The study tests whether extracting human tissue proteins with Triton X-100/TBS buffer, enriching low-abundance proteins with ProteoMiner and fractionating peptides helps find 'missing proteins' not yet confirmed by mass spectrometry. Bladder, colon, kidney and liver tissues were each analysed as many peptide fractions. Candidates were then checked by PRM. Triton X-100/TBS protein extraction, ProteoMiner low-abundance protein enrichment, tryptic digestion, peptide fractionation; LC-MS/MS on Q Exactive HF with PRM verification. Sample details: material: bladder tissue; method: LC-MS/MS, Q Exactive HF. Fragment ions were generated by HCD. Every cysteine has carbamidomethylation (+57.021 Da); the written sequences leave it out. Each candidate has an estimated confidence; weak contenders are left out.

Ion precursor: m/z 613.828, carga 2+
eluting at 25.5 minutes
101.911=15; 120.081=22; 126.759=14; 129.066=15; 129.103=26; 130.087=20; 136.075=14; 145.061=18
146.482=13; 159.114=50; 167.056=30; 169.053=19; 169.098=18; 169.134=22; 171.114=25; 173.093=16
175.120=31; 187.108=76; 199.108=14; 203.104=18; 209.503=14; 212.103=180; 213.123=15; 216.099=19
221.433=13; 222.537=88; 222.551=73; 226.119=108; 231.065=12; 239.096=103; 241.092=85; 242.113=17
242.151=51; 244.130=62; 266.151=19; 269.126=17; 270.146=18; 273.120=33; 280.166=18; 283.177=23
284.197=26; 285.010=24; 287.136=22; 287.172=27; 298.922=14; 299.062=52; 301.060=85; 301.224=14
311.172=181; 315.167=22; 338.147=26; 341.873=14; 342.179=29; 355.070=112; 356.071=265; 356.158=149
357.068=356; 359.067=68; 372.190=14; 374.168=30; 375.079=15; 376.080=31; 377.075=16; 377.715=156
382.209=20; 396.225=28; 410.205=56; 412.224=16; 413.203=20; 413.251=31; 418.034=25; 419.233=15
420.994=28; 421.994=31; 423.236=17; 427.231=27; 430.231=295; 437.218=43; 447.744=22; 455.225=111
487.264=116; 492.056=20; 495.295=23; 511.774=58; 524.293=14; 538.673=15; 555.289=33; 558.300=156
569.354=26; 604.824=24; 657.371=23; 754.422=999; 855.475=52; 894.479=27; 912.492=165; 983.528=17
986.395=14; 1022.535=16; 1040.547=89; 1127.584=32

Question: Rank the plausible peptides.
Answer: VSGAGTPVAGPTGR
Chance of being right: 99%

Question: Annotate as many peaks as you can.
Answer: 129.066 is int(GA); 145.061 is int(SG); 159.114 is a2; 169.098 is b2-H2O; 171.114 is int(VA); 175.120 is y1; 187.108 is b2; 199.108 is int(TP); 216.099 is int(SGA); 226.119 is b3-H2O; 244.130 is b3; 273.120 is int(SGAG); 287.136 is int(GAGT); 287.172 is a4; 315.167 is b4; 372.190 is b5; 377.715 is y8(2+); 419.233 is y9-H2O(2+); 447.744 is y10-H2O(2+); 455.225 is b6-H2O; 487.264 is y5; 511.774 is y12-H2O(2+); 555.289 is y13-H2O(2+); 558.300 is y6; 604.824 is precursor-H2O(2+); 657.371 is y7; 754.422 is y8; 855.475 is y9; 894.479 is b11; 912.492 is y10; 983.528 is y11; 1022.535 is y12-H2O; 1040.547 is y12; 1127.584 is y13

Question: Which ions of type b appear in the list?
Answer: b2, b3, b4, b5 and b11.

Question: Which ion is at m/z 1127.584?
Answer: The ion observed at m/z 1127.584 is y13. It represents the last 13 residues (SGAGTPVAGPTGR), charge 1+.

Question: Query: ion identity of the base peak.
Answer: It is y8 at m/z 754.422: the last 8 residues (PVAGPTGR), charge 1+.